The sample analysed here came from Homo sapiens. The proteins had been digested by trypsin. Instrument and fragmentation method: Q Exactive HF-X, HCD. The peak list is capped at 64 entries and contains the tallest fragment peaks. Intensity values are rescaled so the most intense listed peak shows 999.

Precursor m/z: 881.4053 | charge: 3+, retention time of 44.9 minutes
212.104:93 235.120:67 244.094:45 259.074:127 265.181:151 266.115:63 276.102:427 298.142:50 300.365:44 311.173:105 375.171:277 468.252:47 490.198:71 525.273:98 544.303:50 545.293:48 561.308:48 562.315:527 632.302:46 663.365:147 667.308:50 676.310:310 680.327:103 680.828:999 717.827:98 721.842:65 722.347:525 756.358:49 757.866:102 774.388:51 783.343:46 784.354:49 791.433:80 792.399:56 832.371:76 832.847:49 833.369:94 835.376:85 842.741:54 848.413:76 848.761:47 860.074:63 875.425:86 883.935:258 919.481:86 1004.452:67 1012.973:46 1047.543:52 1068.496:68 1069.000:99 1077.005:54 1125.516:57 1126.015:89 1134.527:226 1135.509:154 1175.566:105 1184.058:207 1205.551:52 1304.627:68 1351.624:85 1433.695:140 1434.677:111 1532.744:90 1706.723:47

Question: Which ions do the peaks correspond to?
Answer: b2-CH4SO at 212.10 | int(PH) at 235.12 | int(DQ) at 244.09 | b2-NH3 at 259.07 | y2 at 265.18 | b2 at 276.10 | int(PAE) at 298.14 | b3-CH4SO at 311.17 | b3 at 375.17 | b4 at 490.20 | y5-H2O at 544.30 | y5-NH3 at 545.29 | y5 at 562.32 | y6 at 663.37 | y13-H2O++ at 757.87 | y7-NH3 at 774.39 | y7 at 791.43 | precursor-CH4SO+++ at 860.07 | y15-NH3++ at 875.43 | y15++ at 883.94 | y8 at 919.48 | y17-NH3++ at 1004.45 | y17++ at 1012.97 | y9 at 1047.54 | y18-NH3++ at 1068.50 | y18-NH3++ isotope at 1069.00 | y18++ at 1077.01 | y19-H2O++ at 1125.52 | y19-NH3++ at 1126.02 | y19++ at 1134.53 | y20++ at 1184.06 | y11 at 1304.63 | y12 at 1433.70 | y13 at 1532.74 | b14-NH3 at 1706.72

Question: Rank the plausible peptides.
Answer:
1. M[Oxidation]QVDQEEPHVEEQQQQTPAENK[Label:2H(4)] (secure, 99%)

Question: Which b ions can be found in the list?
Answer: b2, b3 and b4.

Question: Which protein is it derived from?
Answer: Heat shock 70 kDa protein 4 (HSPA4, P34932), residues 522 to 543.

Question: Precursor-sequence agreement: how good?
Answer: m/z (calc) = 881.4027; error = +2.9 ppm.

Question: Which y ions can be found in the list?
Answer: y2, y5, y6, y7, y8, y9, y11, y12, y13, y15, y17, y18, y19 and y20.